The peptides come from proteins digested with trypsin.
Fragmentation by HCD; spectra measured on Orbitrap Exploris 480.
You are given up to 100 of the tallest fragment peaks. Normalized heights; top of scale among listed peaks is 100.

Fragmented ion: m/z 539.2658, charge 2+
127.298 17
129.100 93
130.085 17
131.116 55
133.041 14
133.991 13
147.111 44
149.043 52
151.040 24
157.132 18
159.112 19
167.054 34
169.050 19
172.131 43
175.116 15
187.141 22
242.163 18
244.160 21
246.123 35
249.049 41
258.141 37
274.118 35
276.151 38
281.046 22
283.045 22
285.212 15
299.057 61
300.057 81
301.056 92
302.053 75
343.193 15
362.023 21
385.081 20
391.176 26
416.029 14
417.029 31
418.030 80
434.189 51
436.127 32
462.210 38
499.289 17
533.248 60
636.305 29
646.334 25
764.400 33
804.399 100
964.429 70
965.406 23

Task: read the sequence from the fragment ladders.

For the precursor at m/z 539.2658 in charge state 2+, the neutral mass is 1076.517 Da.

We read the y series from the C-terminus, starting from water plus a proton (19.018):
y1 147.111: +128.093 = K
y2 276.151: +129.040 = E
y3 391.176: +115.025 = D
y4 462.210: +71.034 = A
y5 533.248: +71.038 = A
y6 646.334: +113.086 = L/I
y8 804.399: +158.065 = tentatively A + S, or G + T, order unknown
y9 964.429: +160.030 = C(+57.02)
From the last y ion to the whole peptide (MH+): 113.10 = L/I

Sequence with mass gaps: LC(+57.02)<gap 158.065>LAADEK. Each L may be isoleucine.

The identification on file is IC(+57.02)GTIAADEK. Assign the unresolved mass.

158.065 = GT (calculated 158.069)
The whole peptide comes to 1076.517 Da, against 1076.517 measured.

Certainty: 0.99
Peak identities: y1 147.111, y2 276.151, y3 391.176, y4 462.210, y5 533.248, y6 646.334, y8 804.399, y9 964.429, b2 274.118, y1-18 129.100, y1-17 130.085, y2-18 258.141, a2 246.123, int. GTIA 343.193, immonium C(cam) 133.041